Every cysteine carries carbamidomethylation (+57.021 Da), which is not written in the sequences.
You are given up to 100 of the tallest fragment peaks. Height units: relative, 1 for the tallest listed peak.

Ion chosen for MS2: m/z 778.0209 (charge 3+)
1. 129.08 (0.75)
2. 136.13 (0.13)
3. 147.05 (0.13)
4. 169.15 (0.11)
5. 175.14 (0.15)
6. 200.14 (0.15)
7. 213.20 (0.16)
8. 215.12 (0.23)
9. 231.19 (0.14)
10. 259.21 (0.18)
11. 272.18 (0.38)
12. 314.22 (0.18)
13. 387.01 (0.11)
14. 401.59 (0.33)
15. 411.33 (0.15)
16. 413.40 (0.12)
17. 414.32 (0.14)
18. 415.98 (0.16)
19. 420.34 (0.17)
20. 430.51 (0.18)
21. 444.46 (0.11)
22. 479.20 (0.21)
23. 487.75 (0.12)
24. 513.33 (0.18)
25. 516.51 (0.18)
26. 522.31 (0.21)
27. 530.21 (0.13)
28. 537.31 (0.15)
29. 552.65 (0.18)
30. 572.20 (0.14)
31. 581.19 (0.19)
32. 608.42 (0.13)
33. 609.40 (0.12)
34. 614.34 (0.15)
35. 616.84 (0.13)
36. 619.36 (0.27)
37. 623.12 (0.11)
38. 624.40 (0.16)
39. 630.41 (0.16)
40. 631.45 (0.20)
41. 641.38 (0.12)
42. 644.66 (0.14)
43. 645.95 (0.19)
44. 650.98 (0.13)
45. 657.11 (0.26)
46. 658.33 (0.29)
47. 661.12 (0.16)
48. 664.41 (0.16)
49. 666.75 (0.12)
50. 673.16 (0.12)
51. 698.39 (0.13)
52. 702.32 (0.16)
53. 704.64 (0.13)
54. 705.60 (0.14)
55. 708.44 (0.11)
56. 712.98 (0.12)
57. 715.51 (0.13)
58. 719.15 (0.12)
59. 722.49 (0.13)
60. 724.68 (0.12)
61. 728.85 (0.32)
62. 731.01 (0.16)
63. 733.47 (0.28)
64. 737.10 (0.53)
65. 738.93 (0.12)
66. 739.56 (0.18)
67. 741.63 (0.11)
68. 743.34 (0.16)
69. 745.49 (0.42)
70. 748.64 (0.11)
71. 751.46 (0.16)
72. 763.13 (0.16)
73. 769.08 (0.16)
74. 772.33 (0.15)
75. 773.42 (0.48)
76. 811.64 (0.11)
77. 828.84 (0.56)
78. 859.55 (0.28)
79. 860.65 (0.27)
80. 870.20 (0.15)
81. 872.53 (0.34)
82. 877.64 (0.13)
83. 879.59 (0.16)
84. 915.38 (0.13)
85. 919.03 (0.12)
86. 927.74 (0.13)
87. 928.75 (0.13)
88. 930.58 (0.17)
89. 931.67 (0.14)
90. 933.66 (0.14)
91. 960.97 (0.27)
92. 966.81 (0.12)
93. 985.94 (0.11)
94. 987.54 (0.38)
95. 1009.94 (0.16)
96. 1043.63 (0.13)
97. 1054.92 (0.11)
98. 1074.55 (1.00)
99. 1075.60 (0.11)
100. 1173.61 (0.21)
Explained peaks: {"175.14": "y1 +R", "272.18": "y2 +P", "658.33": "y5 +QEE", "773.42": "y6 +D", "872.53": "y7 +V", "987.54": "y8 +D", "1074.55": "y9 +S", "1173.61": "y10 +V", "751.46": "y14++", "1009.94": "y19++", "314.22": "b4", "411.33": "b5 +P", "664.41": "b8 +PGV", "731.01": "b16++", "513.33": "y4-NH3", "641.38": "y5-NH3", "733.47": "b9-H3PO4", "415.98": "b10-H3PO4++", "444.46": "b11-H3PO4++", "624.40": "b15-H3PO4++", "828.84": "b18-H2O++", "745.49": "prec-H3PO4+++", "1075.60": "y9 13C"}
First choice: GGAKPPGVS(+79.97)PGSSVSDVDQEEPR [95%]
Chemical formula: C93H151N28O40P; Intensity explained: 33%; Neutral mass: 2331.041 Da; Order not shown by the fragments: G1-K4, P6-V8, P10-S13, Q19-E21

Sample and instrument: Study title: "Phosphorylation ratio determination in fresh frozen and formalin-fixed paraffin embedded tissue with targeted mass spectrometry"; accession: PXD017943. Organism: Homo sapiens. Recorded for this sample: material: formalin-fixed paraffin-embedded brain tissue; clinical group: glioblastoma multiforme. Note that the instrument was Orbitrap Fusion Lumos. Fragments were measured at unit resolution, so match them within 0.5 m/z.